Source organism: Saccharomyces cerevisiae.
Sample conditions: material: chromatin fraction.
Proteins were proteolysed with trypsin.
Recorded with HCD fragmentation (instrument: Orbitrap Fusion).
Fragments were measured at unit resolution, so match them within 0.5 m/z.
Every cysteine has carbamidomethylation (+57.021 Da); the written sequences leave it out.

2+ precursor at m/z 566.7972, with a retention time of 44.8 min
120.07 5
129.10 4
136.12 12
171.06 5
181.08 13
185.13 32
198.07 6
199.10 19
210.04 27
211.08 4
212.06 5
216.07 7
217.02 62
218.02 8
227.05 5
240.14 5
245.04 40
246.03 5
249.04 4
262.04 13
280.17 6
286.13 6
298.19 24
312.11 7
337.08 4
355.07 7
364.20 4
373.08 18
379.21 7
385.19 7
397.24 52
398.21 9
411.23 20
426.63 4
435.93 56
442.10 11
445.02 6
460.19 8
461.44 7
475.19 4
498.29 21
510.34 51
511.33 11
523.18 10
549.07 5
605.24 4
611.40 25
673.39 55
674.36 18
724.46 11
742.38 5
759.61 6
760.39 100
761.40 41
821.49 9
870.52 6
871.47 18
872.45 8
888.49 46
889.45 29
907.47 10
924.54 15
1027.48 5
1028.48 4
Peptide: DEQSYIVIR(+10.01)
Estimated probability: 99%
Matched intensity: 65% | Backbone bonds with an ion: 7 of 8 | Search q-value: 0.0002 | Taxon: Saccharomyces cerevisiae | Observed mass: 1131.580 Da
Fragment matches: imm(Y) at 136.12, y(1) at 185.13, a(2) at 217.02, b(2)-H2O at 227.05, b(2) at 245.04, y(2)-H2O at 280.17, y(2) at 298.19, b(3)-H2O at 355.07, b(3) at 373.08, y(3)-H2O at 379.21, y(3) at 397.24, y(3) isotope at 398.21, b(4)-H2O at 442.10, b(4) at 460.19, y(4) at 510.34, y(4) isotope at 511.33, b(5)-H2O at 605.24, y(5) at 673.39, y(5) isotope at 674.36, y(6)-H2O at 742.38, y(6) at 760.39, y(6) isotope at 761.40, y(7)-H2O at 870.52, y(7)-NH3 at 871.47, y(7)-NH3 isotope at 872.45, y(7) at 888.49, y(7) isotope at 889.45